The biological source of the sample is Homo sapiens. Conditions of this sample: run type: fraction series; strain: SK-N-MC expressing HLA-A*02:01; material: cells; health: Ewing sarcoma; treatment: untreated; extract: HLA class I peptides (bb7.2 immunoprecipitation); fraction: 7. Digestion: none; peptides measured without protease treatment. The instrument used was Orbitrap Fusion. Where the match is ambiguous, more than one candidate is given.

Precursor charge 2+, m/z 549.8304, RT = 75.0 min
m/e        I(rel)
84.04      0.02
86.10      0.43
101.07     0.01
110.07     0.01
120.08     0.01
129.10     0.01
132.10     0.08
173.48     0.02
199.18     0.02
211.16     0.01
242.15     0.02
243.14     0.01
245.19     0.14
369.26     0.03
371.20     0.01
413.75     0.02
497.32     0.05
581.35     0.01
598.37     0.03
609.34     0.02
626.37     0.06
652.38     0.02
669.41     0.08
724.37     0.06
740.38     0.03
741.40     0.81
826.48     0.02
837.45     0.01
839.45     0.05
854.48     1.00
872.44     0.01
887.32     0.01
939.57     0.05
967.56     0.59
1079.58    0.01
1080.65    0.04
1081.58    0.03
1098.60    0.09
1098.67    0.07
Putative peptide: RVLQEDILL
Certainty: 99%
Modified residues: none | Theoretical neutral mass: 1097.6445 Da | Bond coverage: 6 of 8 | From protein: Dystonin (DST, Q03001) | Position in protein: 5654-5662 | Observed mass: 1097.646 Da | Order not shown by the fragments: R1-L3
Ions assigned:
854.48  b7
741.40  b6
967.56  b8
86.10  imm. L/I
245.19  y2
132.10  y1
1098.67  precursor
724.37  b6-NH3
626.37  b5
497.32  b4
939.57  a8
369.26  b3
598.37  a5
826.48  a7
609.34  b5-NH3
84.04  imm. E-H2O
242.15  LQ internal
101.07  imm. Q
371.20  b6^2
837.45  b7-NH3